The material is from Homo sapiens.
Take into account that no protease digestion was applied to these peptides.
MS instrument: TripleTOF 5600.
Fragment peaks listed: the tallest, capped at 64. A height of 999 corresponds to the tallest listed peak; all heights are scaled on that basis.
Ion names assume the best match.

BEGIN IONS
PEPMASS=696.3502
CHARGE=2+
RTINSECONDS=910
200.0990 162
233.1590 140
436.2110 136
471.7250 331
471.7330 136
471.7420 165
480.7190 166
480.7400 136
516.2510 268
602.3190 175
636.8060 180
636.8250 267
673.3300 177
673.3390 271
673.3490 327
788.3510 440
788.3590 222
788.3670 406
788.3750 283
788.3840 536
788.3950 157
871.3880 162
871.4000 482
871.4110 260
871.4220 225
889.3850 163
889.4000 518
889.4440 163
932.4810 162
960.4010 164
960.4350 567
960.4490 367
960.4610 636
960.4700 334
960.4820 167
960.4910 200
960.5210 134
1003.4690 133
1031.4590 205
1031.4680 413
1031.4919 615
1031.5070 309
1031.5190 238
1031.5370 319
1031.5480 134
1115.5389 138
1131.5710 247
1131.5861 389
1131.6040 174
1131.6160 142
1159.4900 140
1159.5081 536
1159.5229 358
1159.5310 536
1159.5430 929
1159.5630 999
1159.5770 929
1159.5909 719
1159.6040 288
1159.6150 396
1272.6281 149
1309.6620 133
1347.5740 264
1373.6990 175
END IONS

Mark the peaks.
673.3390 is b6; 788.3670 is b7 +D; 889.4000 is b8 +T; 960.4490 is b9 +A; 480.7400 is b9^2+; 1031.4919 is b10 +A; 516.2510 is b10^2+; 1159.5430 is b11 +Q; 1272.6281 is b12 +I; 636.8250 is b12^2+; 871.4110 is b8-H2O; 436.2110 is b8-H2O^2+; 471.7250 is b9-H2O^2+

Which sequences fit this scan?
RSWTAADTAAQIT
Match probability: 99%

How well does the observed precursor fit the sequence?
Calc. m/z 696.3493, error +1.3 ppm.

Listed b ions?
b6, b7, b8, b9, b10, b11 and b12.